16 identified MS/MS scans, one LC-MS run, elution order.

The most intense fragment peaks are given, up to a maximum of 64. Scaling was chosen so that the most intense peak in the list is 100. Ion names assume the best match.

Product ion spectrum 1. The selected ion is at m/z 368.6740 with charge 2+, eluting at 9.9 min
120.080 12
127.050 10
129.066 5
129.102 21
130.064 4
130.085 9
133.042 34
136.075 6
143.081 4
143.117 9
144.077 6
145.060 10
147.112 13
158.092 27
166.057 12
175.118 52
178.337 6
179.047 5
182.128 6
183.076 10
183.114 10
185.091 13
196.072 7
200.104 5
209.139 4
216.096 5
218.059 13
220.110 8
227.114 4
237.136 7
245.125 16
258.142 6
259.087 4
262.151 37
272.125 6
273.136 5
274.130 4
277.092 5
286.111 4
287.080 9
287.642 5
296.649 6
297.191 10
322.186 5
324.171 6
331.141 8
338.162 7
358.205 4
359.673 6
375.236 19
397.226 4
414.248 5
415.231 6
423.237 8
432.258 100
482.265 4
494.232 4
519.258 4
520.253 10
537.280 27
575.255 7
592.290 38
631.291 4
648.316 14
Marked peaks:
  175.118 y1 +R
  262.151 y2 +S
  375.236 y3 +L
  432.258 y4 +G
  592.290 y5 +C(cam)
  296.649 y5++
  145.060 b2 +GS
  158.092 y1-NH3
  245.125 y2-NH3
  358.205 y3-NH3
  414.248 y4-H2O
  415.231 y4-NH3
  575.255 y5-NH3
  287.642 y5-H2O++
  127.050 b2-H2O
  287.080 b3-H2O
  277.092 a3
  359.673 parent-H2O++
  218.059 C(cam)G internal
  133.042 immonium C(cam)
What it could be:
* GSC(cam)GLSR [high]

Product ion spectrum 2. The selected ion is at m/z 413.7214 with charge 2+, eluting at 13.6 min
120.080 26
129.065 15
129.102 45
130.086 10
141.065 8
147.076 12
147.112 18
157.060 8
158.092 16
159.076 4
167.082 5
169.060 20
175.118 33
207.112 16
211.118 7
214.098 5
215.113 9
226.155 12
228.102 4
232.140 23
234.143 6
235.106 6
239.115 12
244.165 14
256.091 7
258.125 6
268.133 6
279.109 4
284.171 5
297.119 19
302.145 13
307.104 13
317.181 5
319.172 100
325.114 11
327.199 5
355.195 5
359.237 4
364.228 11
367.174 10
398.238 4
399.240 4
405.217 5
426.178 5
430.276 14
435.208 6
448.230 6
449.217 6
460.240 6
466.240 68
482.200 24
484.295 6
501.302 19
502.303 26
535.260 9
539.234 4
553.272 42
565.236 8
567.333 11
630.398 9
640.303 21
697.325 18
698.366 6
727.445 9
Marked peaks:
  175.118 y1 +R
  359.237 y3 +AL
  430.276 y4 +A
  567.333 y5 +H
  284.171 y5++
  698.366 y6 +M
  539.234 b5
  158.092 y1-NH3
What it could be:
* QMHAALR [fairly high]

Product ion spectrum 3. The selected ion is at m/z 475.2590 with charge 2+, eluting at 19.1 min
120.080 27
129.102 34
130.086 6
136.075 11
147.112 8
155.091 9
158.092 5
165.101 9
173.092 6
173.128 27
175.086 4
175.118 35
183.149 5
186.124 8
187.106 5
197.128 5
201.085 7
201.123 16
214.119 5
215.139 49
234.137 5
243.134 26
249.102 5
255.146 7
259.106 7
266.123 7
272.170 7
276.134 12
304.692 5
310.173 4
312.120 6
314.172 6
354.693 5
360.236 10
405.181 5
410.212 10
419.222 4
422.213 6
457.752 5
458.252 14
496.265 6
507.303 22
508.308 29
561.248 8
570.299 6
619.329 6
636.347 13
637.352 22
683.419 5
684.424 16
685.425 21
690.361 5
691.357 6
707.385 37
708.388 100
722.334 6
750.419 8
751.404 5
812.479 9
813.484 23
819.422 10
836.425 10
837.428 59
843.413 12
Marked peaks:
  175.118 y1 +R
  360.236 y3 +GK
  507.303 y4 +F
  636.347 y5 +E
  707.385 y6 +A
  836.425 y7 +E
  243.134 b2 +LE
  314.172 b3 +A
  158.092 y1-NH3
  690.361 y6-NH3
  215.139 a2
  120.080 immonium F
What it could be:
* LEAEFGKR [high]

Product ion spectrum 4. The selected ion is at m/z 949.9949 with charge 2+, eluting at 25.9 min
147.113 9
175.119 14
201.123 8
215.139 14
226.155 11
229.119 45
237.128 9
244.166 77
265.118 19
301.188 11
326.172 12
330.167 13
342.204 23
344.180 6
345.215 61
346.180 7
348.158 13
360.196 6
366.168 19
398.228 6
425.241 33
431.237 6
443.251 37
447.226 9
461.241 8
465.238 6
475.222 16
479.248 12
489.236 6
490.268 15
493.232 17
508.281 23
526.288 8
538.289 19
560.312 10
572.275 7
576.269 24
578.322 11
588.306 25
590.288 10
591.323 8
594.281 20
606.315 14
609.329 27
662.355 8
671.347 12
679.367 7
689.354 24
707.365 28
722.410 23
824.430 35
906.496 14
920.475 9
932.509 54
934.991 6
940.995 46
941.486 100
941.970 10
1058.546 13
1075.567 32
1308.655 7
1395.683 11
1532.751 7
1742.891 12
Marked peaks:
  175.119 y1 +R
  824.430 y8
  1308.655 y13
  1395.683 y14 +S
  1532.751 y15 +H
  1742.891 y17 +PL
  1075.567 b10
  538.289 b10++
  689.354 y14-H2O++
  1058.546 b10-NH3
  940.995 parent-H2O++
  941.486 parent-NH3++
What it could be:
* RPLHSAQAVDVASASSFR [fairly high]

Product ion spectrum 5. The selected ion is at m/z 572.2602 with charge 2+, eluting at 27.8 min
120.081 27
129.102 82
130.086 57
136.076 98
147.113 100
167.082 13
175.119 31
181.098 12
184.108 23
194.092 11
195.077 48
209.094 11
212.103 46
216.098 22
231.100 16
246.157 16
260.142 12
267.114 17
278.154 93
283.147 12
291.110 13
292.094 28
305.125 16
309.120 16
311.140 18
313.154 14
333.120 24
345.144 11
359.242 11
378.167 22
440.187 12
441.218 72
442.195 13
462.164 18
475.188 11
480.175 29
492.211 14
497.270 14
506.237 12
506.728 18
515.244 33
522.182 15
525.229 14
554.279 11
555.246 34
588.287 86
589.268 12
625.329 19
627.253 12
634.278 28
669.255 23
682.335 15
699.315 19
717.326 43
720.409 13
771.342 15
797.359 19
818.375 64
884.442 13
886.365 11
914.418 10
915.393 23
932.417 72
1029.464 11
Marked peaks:
  147.113 y1 +K
  278.154 y2 +M
  441.218 y3 +Y
  588.287 y4 +F
  717.326 y5 +E
  818.375 y6 +T
  932.417 y7 +N
  1029.464 y8 +P
  515.244 y8++
  212.103 b2 +NP
  129.102 y1-H2O
  130.086 y1-NH3
  260.142 y2-H2O
  699.315 y5-H2O
  914.418 y7-H2O
  915.393 y7-NH3
  506.237 y8-H2O++
  506.728 y8-NH3++
  194.092 b2-H2O
  195.077 b2-NH3
  309.120 b3-NH3
  184.108 a2
  216.098 NT internal
  231.100 TE internal
  283.147 FY-CO internal
  311.140 FY internal
  313.154 PNT internal
  378.167 TEF internal
  442.195 PNTE internal
  492.211 NTEF internal
  120.081 immonium F
  136.076 immonium Y
What it could be:
* NPNTEFYMK [high]

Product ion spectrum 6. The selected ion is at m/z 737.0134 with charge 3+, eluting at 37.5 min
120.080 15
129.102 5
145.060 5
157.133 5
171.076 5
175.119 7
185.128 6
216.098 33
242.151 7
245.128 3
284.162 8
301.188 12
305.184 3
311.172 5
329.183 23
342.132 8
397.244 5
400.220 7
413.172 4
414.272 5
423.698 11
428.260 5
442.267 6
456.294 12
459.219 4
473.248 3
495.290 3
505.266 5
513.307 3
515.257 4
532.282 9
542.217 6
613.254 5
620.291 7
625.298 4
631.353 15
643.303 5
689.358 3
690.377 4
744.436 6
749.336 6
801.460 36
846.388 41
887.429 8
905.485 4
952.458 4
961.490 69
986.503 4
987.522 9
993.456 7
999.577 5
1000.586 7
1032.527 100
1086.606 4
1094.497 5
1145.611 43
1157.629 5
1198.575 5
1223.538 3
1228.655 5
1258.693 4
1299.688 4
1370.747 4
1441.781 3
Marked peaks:
  305.184 y3 +ASK
  505.266 y5 +AE
  620.291 y6 +D
  749.336 y7 +E
  846.388 y8 +P
  423.698 y8++
  993.456 y9 +F
  1094.497 y10 +T
  1223.538 y11 +E
  459.219 b4
  643.303 b6 +PS
  887.429 b8 +PF
  986.503 b9 +V
  129.102 y1-H2O
  171.076 b3-NH3++
  625.298 b6-H2O
  1198.575 b11-H2O
  342.132 PED internal
  413.172 PEDA internal
  120.080 immonium F
What it could be:
* DKNTPSPFVETFPEDAEASK [high]
Likely also present: SGALLAC(cam)GIVNSGVR [z=2] - b2 145.060, y1 175.119, b3 216.098, b4 329.183, b5 442.267, b6 513.307, y5 532.282, y6 631.353, y7 744.436, y8 801.460, y9 961.490, y10 1032.527, y11 1145.611, y12 1258.693

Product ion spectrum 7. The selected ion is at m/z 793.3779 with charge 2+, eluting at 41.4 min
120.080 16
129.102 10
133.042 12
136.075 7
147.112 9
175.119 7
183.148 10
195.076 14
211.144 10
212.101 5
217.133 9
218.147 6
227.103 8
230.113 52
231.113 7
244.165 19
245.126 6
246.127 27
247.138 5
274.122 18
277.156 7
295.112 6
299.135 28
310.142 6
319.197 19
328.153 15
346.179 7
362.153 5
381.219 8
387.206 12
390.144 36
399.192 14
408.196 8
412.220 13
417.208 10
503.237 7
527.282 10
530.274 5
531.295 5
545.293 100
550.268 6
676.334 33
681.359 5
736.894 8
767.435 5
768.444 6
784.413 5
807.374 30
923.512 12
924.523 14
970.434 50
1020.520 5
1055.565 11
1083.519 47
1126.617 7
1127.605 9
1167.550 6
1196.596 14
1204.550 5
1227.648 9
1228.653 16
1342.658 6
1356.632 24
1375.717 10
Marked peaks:
  147.112 y1 +K
  218.147 y2 +A
  319.197 y3 +T
  545.293 y5 +PE
  676.334 y6 +M
  807.374 y7 +M
  970.434 y8 +Y
  1083.519 y9 +L
  1196.596 y10 +I
  1356.632 y11 +C(cam)
  230.113 b2 +TQ
  390.144 b3 +C(cam)
  129.102 y1-H2O
  527.282 y5-H2O
  212.101 b2-H2O
  362.153 a3
  227.103 PE internal
  246.127 C(cam)I-CO internal
  274.122 C(cam)I internal
  277.156 LY internal
  295.112 YM internal
  387.206 C(cam)IL internal
  408.196 LYM internal
  550.268 C(cam)ILY internal
  133.042 immonium C(cam)
  136.075 immonium Y
What it could be:
* TQC(cam)ILYMMPETAK [high]

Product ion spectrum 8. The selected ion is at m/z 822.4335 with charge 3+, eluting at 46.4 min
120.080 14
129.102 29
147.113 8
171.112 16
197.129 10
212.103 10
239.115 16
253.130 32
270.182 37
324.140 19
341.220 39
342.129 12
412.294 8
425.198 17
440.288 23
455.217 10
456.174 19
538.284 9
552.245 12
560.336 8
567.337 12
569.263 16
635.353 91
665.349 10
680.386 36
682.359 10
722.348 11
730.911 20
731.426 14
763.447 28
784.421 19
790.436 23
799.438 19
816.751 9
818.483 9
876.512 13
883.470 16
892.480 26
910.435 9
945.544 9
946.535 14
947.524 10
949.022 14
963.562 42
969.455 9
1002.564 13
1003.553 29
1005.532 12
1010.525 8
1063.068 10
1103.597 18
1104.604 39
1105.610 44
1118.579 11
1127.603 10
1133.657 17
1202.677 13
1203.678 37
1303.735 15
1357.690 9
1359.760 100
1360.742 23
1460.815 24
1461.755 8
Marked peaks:
  635.353 y5
  763.447 y6 +K
  963.562 y8 +SI
  1133.657 y10 +GI
  567.337 y10++
  1359.760 y12 +PE
  680.386 y12++
  1460.815 y13 +T
  730.911 y13++
  799.438 y14++ +H
  892.480 y15++ +W
  949.022 y16++ +I
  1063.068 y18++ +DL
  1127.603 y19++ +E
  784.421 y20+++ +P
  212.103 b2 +NP
  456.174 b4 +ED
  569.263 b5 +L
  945.544 y8-H2O
  946.535 y8-NH3
  790.436 y14-H2O++
  883.470 y15-H2O++
  816.751 parent-NH3+++
  239.115 HT internal
  342.129 PED internal
  455.217 PEDL internal
What it could be:
* NPEDLIWHTPEGISIKPLYSR [high]
Likely also present: GLVAVVTGGASGLGLATAK [z=2] - y1 147.113, b2 171.112, b3 270.182, b4 341.220, b5 440.288, y12 1002.564, y14 1202.677

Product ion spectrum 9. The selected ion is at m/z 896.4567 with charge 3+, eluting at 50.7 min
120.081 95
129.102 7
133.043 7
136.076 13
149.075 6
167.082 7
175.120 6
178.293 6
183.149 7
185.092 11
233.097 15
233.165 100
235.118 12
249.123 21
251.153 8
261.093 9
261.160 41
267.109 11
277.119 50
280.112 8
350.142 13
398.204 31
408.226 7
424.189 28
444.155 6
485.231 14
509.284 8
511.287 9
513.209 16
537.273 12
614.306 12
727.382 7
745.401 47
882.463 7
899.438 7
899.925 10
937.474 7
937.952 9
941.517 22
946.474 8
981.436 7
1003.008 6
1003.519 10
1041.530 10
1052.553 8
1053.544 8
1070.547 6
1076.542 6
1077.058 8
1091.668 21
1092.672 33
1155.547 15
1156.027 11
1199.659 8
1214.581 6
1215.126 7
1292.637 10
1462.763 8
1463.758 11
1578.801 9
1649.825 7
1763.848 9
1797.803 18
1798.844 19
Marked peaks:
  398.204 y3 +HEL
  511.287 y4 +L
  745.401 y6 +PH
  941.517 y8 +PV
  1070.547 y9 +E
  1462.763 y12 +TYK
  261.160 b2 +FI
  408.226 b3 +F
  537.273 b4 +E
  727.382 y6-H2O
  1052.553 y9-H2O
  937.474 y16-NH3++
  233.165 a2
  235.118 PH internal
  249.123 FE-CO internal
  267.109 HE internal
  277.119 FE internal
  424.189 FEF internal
  614.306 PHLHE internal
  120.081 immonium F
  136.076 immonium Y
  1463.758 y12 M+1
What it could be:
* FIFEFIQNADTYKEPVPHLHEL [fairly high]

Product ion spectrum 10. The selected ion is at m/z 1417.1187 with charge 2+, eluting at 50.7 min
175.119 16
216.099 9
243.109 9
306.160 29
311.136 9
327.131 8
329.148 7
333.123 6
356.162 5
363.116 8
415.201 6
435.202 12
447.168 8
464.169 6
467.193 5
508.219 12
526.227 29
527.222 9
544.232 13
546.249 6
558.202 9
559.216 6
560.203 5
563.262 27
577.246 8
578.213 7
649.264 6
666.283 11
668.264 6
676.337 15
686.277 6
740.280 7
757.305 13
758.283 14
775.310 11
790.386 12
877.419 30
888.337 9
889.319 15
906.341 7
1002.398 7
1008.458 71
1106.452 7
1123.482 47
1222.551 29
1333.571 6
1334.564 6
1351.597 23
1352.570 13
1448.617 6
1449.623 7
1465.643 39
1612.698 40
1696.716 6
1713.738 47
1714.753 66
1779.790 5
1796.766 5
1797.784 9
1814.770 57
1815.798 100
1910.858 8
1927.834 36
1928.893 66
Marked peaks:
  175.119 y1 +R
  306.160 y2 +M
  435.202 y3 +E
  563.262 y4 +Q
  676.337 y5 +I
  790.386 y6 +N
  877.419 y7 +S
  1008.458 y8 +M
  1123.482 y9 +D
  1222.551 y10 +V
  1351.597 y11 +E
  1465.643 y12 +N
  1612.698 y13 +F
  1713.738 y14 +T
  1814.770 y15 +T
  1352.570 y23++
  329.148 b3 +EAQ
  544.232 b5 +NT
  775.310 b7 +C(cam)A
  906.341 b8 +M
  1106.452 y9-NH3
  1333.571 y11-H2O
  1334.564 y11-NH3
  1448.617 y12-NH3
  1696.716 y14-NH3
  1796.766 y15-H2O
  1797.784 y15-NH3
  1910.858 y16-NH3
  311.136 b3-H2O
  526.227 b5-H2O
  757.305 b7-H2O
  758.283 b7-NH3
  888.337 b8-H2O
  889.319 b8-NH3
  1002.398 b9-NH3
  216.099 NT internal
  243.109 QN internal
  333.123 TC(cam)A internal
  363.116 C(cam)AM internal
  447.168 NTC(cam)A internal
  1449.623 y12-NH3 M+1
  1714.753 y14 M+1
What it could be:
* EAQNTC(cam)AMLTTFNEVDMSNIQEMR [high]

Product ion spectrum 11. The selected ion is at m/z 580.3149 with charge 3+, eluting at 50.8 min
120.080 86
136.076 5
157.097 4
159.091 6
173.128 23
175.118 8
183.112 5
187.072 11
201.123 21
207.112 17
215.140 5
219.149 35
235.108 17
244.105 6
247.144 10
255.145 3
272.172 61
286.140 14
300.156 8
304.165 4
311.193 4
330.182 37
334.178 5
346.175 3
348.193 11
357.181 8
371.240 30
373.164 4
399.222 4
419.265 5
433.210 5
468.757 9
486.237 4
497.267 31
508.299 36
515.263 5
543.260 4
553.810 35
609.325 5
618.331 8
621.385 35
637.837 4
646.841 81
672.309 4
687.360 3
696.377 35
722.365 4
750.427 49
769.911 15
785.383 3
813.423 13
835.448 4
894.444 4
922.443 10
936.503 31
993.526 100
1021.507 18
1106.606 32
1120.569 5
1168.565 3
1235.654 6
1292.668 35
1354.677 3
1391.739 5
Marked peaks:
  175.118 y1 +R
  272.172 y2 +P
  371.240 y3 +V
  508.299 y4 +H
  621.385 y5 +L
  311.193 y5++
  750.427 y6 +E
  936.503 y7 +W
  468.757 y7++
  993.526 y8 +G
  497.267 y8++
  1106.606 y9 +L
  553.810 y9++
  1235.654 y10 +E
  618.331 y10++
  1292.668 y11 +G
  646.841 y11++
  1391.739 y12 +V
  696.377 y12++
  769.911 y13++ +F
  813.423 y14++ +S
  201.123 b2 +LS
  348.193 b3 +F
  255.145 y2-NH3
  609.325 y10-H2O++
  637.837 y11-H2O++
  183.112 b2-H2O
  330.182 b3-H2O
  173.128 a2
  157.097 VG internal
  187.072 GE internal
  207.112 SF-CO internal
  219.149 FV-CO internal
  235.108 SF internal
  247.144 FV internal
  286.140 VGE internal
  300.156 GEL internal
  304.165 FVG internal
  334.178 SFV internal
  399.222 VGEL internal
  433.210 FVGE internal
  486.237 ELGW internal
  120.080 immonium F
  159.091 immonium W
What it could be:
* LSFVGELGWELHVPR [high]

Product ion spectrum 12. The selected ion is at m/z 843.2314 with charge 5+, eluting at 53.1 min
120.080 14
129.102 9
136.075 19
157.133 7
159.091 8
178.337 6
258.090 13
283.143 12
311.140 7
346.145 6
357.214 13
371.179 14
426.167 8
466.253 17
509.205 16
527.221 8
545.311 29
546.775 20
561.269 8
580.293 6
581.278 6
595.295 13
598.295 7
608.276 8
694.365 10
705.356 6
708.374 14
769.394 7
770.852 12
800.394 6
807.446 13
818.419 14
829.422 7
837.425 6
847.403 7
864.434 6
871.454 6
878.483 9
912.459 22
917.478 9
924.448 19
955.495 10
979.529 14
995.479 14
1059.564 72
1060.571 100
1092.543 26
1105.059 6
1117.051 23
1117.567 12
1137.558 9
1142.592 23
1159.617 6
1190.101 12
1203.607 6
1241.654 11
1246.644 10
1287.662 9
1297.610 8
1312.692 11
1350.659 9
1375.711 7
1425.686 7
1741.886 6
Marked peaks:
  545.311 y5
  708.374 y6 +Y
  837.425 y7 +E
  924.448 y8 +S
  995.479 y9 +A
  1092.543 y10 +P
  546.775 y10++
  1425.686 y13 +YGL
  955.495 y17++
  1105.059 y20++ +DLA
  1190.101 y22++ +GL
  1246.644 y23++ +L
  357.214 b3 +EKV
  818.419 b8
  917.478 b9 +V
  1203.607 b12 +SQA
  1350.659 b13 +F
  129.102 y1-H2O
  829.422 y15-H2O++
  800.394 b8-H2O
  561.269 PGSYGV internal
  120.080 immonium F
  136.075 immonium Y
What it could be:
* EKVPGSYGVSQAFPC(cam)ILGLDLAPHHIYGLPASEYPGLMK [fairly high]

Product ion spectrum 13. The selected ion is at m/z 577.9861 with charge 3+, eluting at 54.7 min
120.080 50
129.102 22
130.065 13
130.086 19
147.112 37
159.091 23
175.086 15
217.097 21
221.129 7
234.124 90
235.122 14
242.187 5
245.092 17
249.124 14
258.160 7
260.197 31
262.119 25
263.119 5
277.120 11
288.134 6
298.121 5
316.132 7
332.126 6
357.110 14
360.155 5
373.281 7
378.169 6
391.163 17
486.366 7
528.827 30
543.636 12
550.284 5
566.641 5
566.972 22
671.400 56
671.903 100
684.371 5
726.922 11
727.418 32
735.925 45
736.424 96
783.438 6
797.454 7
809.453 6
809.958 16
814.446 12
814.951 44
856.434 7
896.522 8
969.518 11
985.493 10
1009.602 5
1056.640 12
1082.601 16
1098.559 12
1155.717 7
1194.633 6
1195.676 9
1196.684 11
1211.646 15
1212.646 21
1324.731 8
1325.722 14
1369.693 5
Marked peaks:
  147.112 y1 +K
  260.197 y2 +L
  373.281 y3 +L
  486.366 y4 +L
  1056.640 y9
  528.827 y9++
  1155.717 y10 +V
  671.400 y11++ +W
  735.925 y12++ +E
  809.453 y13++ +F
  262.119 b2 +NF
  391.163 b3 +E
  129.102 y1-H2O
  130.086 y1-NH3
  242.187 y2-H2O
  726.922 y12-H2O++
  727.418 y12-NH3++
  245.092 b2-NH3
  234.124 a2
  249.124 FE-CO internal
  277.120 FE internal
  288.134 EW-CO internal
  298.121 EW-H2O internal
  316.132 EW internal
  120.080 immonium F
  159.091 immonium W
What it could be:
* NFEWVADRVELLLK [high]

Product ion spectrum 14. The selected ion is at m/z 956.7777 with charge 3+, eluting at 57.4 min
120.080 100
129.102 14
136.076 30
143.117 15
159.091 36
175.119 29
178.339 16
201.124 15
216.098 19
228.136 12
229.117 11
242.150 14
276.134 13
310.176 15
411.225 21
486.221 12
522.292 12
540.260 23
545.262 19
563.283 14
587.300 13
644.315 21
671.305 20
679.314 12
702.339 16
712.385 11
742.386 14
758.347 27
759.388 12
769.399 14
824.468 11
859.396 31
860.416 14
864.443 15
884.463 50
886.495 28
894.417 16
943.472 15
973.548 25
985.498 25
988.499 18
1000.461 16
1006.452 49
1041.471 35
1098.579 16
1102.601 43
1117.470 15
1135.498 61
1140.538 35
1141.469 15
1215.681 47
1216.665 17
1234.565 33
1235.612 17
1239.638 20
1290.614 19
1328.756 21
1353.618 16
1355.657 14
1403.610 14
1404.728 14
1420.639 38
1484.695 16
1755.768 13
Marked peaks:
  310.176 y2 +YK
  411.225 y3 +T
  540.260 y4 +E
  671.305 y5 +M
  758.347 y6 +S
  859.396 y7 +T
  1006.452 y8 +F
  1135.498 y9 +E
  1234.565 y10 +V
  1420.639 y12 +GE
  1755.768 y15 +STF
  545.262 b5
  644.315 b6 +V
  1000.461 b10
  129.102 y1-H2O
  1117.470 y9-H2O
  1403.610 y12-NH3
  201.124 IS internal
  229.117 EV internal
  242.150 AGI internal
  120.080 immonium F
  136.076 immonium Y
  159.091 immonium W
What it could be:
* GMWGLVNNAGISTFGEVEFTSMETYK [high]

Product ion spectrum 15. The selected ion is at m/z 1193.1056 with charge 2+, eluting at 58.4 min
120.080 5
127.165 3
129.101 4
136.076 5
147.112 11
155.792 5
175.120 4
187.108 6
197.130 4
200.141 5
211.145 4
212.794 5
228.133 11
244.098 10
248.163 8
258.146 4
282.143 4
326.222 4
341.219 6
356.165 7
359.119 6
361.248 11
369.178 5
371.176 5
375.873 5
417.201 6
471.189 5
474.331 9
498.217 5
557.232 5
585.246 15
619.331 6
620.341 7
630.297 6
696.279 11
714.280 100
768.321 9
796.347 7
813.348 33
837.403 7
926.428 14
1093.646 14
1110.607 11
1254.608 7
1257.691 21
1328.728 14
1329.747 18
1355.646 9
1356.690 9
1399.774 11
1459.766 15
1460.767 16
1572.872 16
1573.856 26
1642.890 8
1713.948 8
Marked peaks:
  147.112 y1 +K
  248.163 y2 +T
  361.248 y3 +L
  474.331 y4 +I
  1257.691 y11
  1328.728 y12 +A
  1459.766 y13 +M
  1572.872 y14 +L
  356.165 b3 +(pyro)-QLM
  471.189 b4 +D
  714.280 b6 +NE
  813.348 b7 +V
  926.428 b8 +L
  129.101 y1-H2O
  620.341 y11-H2O++
  696.279 b6-H2O
  197.130 a2
  359.119 DNE internal
  120.080 immonium F
  136.076 immonium Y
  1460.767 y13 M+1
What it could be:
* (pyro)-QLMDNEVLMAFTSYATIILTK [high]

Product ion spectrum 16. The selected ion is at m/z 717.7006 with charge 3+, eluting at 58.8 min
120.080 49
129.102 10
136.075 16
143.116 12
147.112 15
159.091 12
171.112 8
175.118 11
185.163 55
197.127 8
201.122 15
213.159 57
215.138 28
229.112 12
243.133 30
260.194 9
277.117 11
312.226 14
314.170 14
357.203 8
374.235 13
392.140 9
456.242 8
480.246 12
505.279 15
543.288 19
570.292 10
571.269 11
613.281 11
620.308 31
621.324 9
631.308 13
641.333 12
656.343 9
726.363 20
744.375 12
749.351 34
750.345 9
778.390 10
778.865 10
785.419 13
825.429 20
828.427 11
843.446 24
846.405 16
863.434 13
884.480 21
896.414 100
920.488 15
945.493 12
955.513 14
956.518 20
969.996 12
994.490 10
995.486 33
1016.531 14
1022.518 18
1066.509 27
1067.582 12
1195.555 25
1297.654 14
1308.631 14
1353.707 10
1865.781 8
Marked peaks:
  147.112 y1 +K
  260.194 y2 +L
  374.235 y3 +N
  505.279 y4 +M
  620.308 y5 +D
  749.351 y6 +E
  896.414 y7 +F
  995.486 y8 +V
  1066.509 y9 +A
  1195.555 y10 +E
  1308.631 y11 +I
  243.133 b2 +EL
  744.375 b7
  843.446 b8 +V
  956.518 b9 +I
  129.102 y1-H2O
  613.281 b6-H2O
  726.363 b7-H2O
  825.429 b8-H2O
  1067.582 b10-H2O
  215.138 a2
  143.116 AV-CO internal
  171.112 AV internal
  185.163 LV-CO internal
  201.122 LS internal
  213.159 LV internal
  277.117 FE internal
  314.170 IEA internal
  120.080 immonium F
What it could be:
* ELSSVDLVIEAVFEDMNLK [high]

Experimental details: The sample was sourced from Mus musculus. The sample: material: liver; extract: carbamyl-lysine peptide immunoenrichment. The protease here was trypsin. Measured on Orbitrap Fusion Lumos (HCD).